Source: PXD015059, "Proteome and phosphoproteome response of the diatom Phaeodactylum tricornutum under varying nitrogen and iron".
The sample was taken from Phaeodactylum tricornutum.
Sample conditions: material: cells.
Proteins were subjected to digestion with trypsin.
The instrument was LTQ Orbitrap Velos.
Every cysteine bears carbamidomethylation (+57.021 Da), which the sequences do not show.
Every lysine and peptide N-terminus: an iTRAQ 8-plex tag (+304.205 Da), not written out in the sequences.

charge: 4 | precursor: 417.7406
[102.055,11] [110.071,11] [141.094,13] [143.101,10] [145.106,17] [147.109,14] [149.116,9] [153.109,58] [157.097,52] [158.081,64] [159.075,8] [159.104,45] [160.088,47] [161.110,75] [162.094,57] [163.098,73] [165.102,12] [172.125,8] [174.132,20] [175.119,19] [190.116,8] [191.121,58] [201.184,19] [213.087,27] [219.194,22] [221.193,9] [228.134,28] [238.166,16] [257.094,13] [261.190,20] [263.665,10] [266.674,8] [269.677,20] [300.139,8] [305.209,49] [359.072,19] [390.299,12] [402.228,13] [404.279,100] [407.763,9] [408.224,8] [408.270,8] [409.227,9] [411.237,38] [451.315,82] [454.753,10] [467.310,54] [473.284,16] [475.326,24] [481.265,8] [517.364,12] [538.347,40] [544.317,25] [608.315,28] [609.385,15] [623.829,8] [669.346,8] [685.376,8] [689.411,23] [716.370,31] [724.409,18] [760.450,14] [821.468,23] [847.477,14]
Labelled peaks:
ion	m/z
y(2)^2	269.677
tag ion	305.209
y(5)-H2O^2	402.228
b(1)	404.279
y(5)^2	411.237
y(1)	451.315
y(6)^2	454.753
y(7)-H2O^2	481.265
b(2)	517.364
y(2)	538.347
y(3)	609.385
y(10)-H2O^2	623.829
b(4)	689.411
y(4)	724.409
b(5)	760.450
y(5)	821.468
b(6)	847.477
Peptide call: VIGDASPDASK [99%]
Modifications: only the fixed ones
Elemental formula: C58[13C]14H122N18[15N]2O24
Monoisotopic mass: 1666.9351 Da
Precursor mass error: -1.1 ppm
Cleavages seen: 9 of 10
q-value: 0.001
Protein: Thioredoxin domain-containing protein (PTTT1_LOCUS14042, A0A8J9X0Y8)
Position in protein: 121-131
Species: Phaeodactylum tricornutum
Measured neutral mass: 1666.933 Da
Residues the ladder does not order: G3-D4